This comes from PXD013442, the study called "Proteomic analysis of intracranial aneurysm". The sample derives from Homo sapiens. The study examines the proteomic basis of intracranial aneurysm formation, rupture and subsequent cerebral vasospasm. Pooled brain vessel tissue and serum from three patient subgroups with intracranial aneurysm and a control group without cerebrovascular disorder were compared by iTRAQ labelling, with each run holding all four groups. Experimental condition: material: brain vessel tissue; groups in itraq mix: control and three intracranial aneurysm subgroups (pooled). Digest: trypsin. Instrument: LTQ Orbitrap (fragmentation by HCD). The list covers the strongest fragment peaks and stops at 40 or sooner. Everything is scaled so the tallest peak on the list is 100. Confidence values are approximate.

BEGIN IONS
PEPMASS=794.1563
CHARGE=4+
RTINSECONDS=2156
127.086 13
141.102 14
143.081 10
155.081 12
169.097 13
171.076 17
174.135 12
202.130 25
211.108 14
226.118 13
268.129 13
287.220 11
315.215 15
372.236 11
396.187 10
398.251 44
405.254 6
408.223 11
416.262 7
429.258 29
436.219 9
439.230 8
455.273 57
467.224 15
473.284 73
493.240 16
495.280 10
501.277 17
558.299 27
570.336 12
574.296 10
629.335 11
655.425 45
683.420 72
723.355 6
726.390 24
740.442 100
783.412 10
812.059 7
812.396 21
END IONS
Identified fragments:
b7: 740.44
b4: 473.28
b6: 683.42
b4-H2O: 455.27
a6: 655.43
b3-H2O: 398.25
y6: 558.30
b1: 202.13
y8: 726.39
internal GP[+15.9949]: 171.08
y5: 501.28
internal P[+15.9949]GPAGA: 467.22
b2: 315.22
internal PA-CO: 141.10
internal P[+15.9949]GP: 268.13
internal PA: 169.10
internal GP-CO: 127.09
internal GPA: 226.12
internal GP: 155.08
a1: 174.14
b5: 570.34
a2: 287.22
y7: 629.34
internal P[+15.9949]GPAG: 396.19
internal DK[+144.1021]GE: 574.30
y9: 783.41
internal GP[+15.9949]-CO: 143.08
y26(3+): 812.06
b3: 416.26
Leading candidate: [+144.1021]-GLTGPIGP[+15.9949]P[+15.9949]GPAGAP[+15.9949]GDK[+144.1021]GESGPSGPAGPTGAR
Reliability: 10%
Other possibilities: [+144.1021]-GLTGPIGPP[+15.9949]GP[+15.9949]AGAP[+15.9949]GDK[+144.1021]GESGPSGPAGPTGAR [10%]; [+144.1021]-GLTGPIGPP[+15.9949]GPAGAP[+15.9949]GDK[+144.1021]GESGP[+15.9949]SGPAGPTGAR [10%]
Observed mass: 3172.596 Da